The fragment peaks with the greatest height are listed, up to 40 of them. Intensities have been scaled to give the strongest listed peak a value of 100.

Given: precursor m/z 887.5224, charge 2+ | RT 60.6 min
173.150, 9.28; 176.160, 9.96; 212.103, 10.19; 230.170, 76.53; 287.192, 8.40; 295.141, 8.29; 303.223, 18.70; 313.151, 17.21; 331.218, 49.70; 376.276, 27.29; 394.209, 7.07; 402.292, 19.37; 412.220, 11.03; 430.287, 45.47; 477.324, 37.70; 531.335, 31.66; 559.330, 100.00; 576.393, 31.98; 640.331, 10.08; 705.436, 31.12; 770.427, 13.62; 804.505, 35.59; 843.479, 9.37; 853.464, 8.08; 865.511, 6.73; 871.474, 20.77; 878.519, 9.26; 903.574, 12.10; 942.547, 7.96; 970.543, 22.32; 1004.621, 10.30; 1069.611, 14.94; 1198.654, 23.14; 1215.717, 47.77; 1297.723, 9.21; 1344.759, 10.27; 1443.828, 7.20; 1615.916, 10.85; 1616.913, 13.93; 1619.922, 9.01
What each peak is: 376.276 (y1 +K[+229.1629]), 477.324 (y2 +T), 576.393 (y3 +V), 705.436 (y4 +E), 804.505 (y5 +V), 903.574 (y6 +V), 1004.621 (y7 +T), 1215.717 (y9 +PN), 1344.759 (y10 +E), 1443.828 (y11 +V), 331.218 (b1 +[+229.1629]-T), 430.287 (b2 +V), 559.330 (b3 +E), 770.427 (b5 +PN), 871.474 (b6 +T), 970.543 (b7 +V), 1069.611 (b8 +V), 1198.654 (b9 +E), 1297.723 (b10 +V), 853.464 (b6-H2O), 303.223 (a1), 402.292 (a2), 531.335 (a3), 843.479 (a6), 942.547 (a7), 878.519 (precursor-H2O²⁺), 212.103 (int PN), 295.141 (int PNT-H2O), 313.151 (int PNT), 412.220 (int PNTV), 640.331 (int PNTVVE), 230.170 (cleaved tag)
What it could be:
1. [+229.1629]-TVEPNTVVEVTK[+229.1629]: 99%
Molecular formula: C73[13C]8H138N16[15N]2O25
Theoretical neutral mass: 1773.0290 Da
Matched intensity: 91%
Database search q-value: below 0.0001
Protein: GrpE protein homolog, mitochondrial (Roe1, P48604)
Position in protein: 182-193
Protein's organism: Drosophila melanogaster
Observed mass: 1773.030 Da
Residues whose order the peaks leave open: P4-N5

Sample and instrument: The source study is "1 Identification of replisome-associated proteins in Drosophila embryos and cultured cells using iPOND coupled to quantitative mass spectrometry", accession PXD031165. Sample species: Drosophila melanogaster. Conditions of this sample: extract: iPOND streptavidin pull-down of EdU-labelled nascent chromatin; multiplexed conditions: EdU pulse and thymidine chase replicates. Digest: trypsin. Precursor fragmentation: HCD.